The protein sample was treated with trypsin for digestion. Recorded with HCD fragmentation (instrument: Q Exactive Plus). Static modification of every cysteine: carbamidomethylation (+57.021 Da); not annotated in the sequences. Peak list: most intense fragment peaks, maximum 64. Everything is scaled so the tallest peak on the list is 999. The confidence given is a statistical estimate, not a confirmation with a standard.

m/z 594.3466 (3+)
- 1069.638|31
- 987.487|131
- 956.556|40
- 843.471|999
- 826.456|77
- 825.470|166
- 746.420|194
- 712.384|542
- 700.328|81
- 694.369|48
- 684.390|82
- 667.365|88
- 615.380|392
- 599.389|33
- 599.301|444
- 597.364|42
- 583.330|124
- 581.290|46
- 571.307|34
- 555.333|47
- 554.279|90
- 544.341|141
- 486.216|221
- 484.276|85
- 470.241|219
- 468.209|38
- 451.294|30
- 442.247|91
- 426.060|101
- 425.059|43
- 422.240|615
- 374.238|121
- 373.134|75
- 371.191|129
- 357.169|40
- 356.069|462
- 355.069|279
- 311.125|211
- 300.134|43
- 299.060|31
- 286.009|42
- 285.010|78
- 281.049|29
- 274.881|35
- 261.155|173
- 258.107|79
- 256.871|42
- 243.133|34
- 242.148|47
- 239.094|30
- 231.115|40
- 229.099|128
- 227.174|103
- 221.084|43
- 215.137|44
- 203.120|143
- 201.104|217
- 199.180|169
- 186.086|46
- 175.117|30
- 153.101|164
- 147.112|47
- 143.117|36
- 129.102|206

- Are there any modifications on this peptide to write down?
  No, none to report.

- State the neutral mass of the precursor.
  Using (m/z − 1.00728) × 3, the mass is 1780.018 Da.

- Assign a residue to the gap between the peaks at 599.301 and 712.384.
  The match is leucine or isoleucine (L/I): gap 113.083, residue mass 113.084.

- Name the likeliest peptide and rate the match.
  IIDGAELLIPMAGLINK (confidence 0.99)

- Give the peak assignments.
  y1-H2O 129.102; y1 147.112; a2 199.180; int. PM-CO 201.104; int. EL-CO 215.137; b2 227.174; int. PM 229.099; int. AGL 242.148; int. EL 243.133; int. GAE 258.107; y2 261.155; int. PMA 300.134; int. GAEL 371.191; int. DGAE 373.134; y3 374.238; y8²⁺ 422.240; int. PMAGL 470.241; y5 544.341; a6 571.307; b6-H2O 581.290; b6 599.301; y6 615.380; a7 684.390; b7-H2O 694.369; b7 712.384; y7 746.420; b8 825.470; y8 843.471; y9 956.556; y10 1069.638

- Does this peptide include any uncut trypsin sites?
  None.